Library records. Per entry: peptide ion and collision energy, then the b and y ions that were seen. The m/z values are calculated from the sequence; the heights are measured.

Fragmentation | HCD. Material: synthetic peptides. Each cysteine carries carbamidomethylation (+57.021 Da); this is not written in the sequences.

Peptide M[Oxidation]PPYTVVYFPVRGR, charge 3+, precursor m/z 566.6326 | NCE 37
175.119; 34 y1
232.140; 8 y2
292.685; 12 y5++
366.219; 8 y6++
447.751; 9 y7++
497.285; 21 y8++
546.819; 20 y9++
584.363; 25 y5
597.343; 61 y10++
678.875; 51 y11++
727.401; 100 y12++
731.431; 15 y6
775.928; 14 y13++
894.494; 17 y7
993.563; 16 y8
1092.631; 6 y9

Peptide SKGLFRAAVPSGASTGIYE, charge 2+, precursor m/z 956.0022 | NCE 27
148.060; 2 y1
216.134; 5 b2
311.124; 37 y2
386.240; 1 b4
424.208; 2 y3
481.229; 2 y4
582.277; 5 y5
621.851; 8 b13++
665.367; 7 b14++
669.309; 5 y6
689.409; 3 b6
715.891; 9 b15++
744.402; 66 b16++
760.446; 3 b7
797.368; 2 y8
800.944; 79 b17++
831.484; 10 b8
882.476; 36 b18++
884.400; 1 y9
930.552; 100 b9
981.452; 54 y10
1027.605; 3 b10
1080.521; 4 y11
1114.637; 3 b11
1171.658; 2 b12
1242.695; 9 b13
1329.727; 5 b14
1378.696; 1 y14
1430.775; 3 b15
1487.797; 4 b16
1525.765; 1 y15
1600.881; 8 b17
1695.870; 3 y17

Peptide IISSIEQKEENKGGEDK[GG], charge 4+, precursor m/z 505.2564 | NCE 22
227.175; 15 b2
431.207; 2 y7++
467.252; 2 b12+++
486.260; 4 b13+++
495.728; 1 y8++
505.267; 100 b14+++
539.929; 6 y13+++
568.939; 4 y14+++
597.950; 92 y15+++
624.297; 3 y10++
635.645; 21 y16+++
688.326; 5 y11++
752.847; 14 y12++
809.389; 6 y13++
852.905; 5 y14++
896.421; 4 y15++

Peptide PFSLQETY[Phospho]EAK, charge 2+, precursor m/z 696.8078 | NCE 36
147.113; 45 y1
218.150; 39 y2
245.128; 97 b2
332.160; 100 b3
347.193; 19 y3
445.245; 10 b4
573.303; 9 b5
590.222; 51 y4
691.270; 68 y5
702.346; 7 b6
820.312; 26 y6
948.371; 8 y7
1061.455; 29 y8
1148.487; 64 y9
1295.556; 21 y10